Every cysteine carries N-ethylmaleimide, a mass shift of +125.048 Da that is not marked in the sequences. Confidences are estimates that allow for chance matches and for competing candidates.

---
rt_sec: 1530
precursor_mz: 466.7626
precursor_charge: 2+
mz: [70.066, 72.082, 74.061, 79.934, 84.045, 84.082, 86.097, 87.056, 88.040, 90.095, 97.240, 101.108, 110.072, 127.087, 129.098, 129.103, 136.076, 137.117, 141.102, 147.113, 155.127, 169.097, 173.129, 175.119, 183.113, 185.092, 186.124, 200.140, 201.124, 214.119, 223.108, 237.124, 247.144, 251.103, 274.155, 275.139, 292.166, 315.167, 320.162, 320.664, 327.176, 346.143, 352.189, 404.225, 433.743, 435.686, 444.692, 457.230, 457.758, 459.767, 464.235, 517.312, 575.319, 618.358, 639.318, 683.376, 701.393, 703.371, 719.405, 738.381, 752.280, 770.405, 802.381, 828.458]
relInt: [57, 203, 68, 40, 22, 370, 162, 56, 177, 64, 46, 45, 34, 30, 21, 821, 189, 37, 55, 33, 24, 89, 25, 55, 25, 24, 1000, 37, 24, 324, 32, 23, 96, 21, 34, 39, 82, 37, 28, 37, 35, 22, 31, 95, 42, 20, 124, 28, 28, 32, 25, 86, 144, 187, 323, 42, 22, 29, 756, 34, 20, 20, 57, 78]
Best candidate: NVTTITQR (98%)
PTMs: none
Formula: C38H69N13O14
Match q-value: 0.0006
Organism: Drosophila melanogaster
Neutral mass: 931.511 Da
Stretches of unproven order: N1-V2, T6-Q7
Fragment ions:
72.082 Imm-V
74.061 Imm-T
84.045 Imm-Q-NH3
86.097 Imm-L/I
87.056 a(1)
173.129 internal-VT-CO
175.119 y(1)
183.113 internal-VT-H2O
186.124 a(2)
201.124 internal-VT
214.119 b(2)
315.167 b(3)
404.225 y(3)
457.758 precursor-H2O++
517.312 y(4)
618.358 y(5)
701.393 y(6)-H2O
719.405 y(6)

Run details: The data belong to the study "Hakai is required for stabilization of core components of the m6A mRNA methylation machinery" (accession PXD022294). Material from Drosophila melanogaster was analysed. Conditions of this sample: strain: S2R+; material: cells; silac mix: Hakai knockdown (heavy) vs lacZ control knockdown (light), forward. Digestion enzyme: trypsin. The spectra come from Q Exactive Plus, and fragmentation was by HCD.